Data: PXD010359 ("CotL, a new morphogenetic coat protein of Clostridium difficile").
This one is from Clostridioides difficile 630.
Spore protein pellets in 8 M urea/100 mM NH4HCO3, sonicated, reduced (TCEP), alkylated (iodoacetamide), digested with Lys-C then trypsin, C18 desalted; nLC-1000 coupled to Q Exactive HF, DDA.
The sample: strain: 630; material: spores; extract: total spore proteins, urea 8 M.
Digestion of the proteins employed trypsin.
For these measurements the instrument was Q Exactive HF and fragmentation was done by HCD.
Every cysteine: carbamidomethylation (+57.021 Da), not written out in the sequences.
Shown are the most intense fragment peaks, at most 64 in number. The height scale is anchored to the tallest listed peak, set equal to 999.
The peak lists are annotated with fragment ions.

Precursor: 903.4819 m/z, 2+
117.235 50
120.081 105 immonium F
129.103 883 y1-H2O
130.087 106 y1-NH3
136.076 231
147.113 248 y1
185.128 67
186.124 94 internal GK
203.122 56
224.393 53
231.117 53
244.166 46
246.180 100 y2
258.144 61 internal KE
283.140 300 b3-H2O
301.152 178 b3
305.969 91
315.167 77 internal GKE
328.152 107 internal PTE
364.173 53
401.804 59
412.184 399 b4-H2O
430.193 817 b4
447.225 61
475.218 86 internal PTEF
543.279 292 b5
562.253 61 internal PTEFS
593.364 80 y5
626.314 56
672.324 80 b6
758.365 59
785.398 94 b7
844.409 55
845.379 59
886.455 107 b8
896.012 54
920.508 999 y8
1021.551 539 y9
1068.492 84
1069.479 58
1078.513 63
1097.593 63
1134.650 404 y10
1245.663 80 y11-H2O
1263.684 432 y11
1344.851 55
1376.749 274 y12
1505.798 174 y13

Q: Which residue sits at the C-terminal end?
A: That is lysine (K).

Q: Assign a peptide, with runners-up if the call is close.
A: N[Deamidated]GKEIELTPTEFSIVK
Probability correct: 0.95